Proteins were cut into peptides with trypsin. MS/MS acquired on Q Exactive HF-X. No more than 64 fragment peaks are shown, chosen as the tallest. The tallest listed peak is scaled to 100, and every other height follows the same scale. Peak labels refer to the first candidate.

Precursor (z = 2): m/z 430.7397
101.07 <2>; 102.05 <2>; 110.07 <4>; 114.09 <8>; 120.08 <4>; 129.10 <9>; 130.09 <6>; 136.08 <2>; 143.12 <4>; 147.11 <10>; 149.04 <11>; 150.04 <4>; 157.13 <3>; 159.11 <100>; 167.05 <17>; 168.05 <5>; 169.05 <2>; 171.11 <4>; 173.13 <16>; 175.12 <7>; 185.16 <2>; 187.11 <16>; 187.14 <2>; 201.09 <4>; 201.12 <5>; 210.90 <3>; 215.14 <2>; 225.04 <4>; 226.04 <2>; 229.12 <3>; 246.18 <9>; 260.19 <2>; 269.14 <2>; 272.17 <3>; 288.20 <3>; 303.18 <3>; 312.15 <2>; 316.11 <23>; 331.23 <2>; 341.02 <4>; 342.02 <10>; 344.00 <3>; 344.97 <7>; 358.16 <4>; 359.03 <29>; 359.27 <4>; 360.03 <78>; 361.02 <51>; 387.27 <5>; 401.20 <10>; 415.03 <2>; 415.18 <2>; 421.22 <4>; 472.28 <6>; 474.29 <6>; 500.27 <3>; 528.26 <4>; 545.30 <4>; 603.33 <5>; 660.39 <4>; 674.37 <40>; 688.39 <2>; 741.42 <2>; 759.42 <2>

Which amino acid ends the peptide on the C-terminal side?
K (lysine).

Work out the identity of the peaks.
imm E 102.05 | y1-H2O 129.10 | y1-NH3 130.09 | y1 147.11 | a2 159.11 | b2 187.11 | y2 246.18 | int(AED) 316.11 | int(EDL) 358.16 | y3 359.27 | int(VAED) 415.18 | y4 474.29 | y5 603.33 | y6 674.37

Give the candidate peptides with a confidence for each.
{"SVAEDLVK": "confident"}

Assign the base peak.
For m/z 159.11, the assignment is a2: the first 2 residues (SV), charge 1+, minus CO.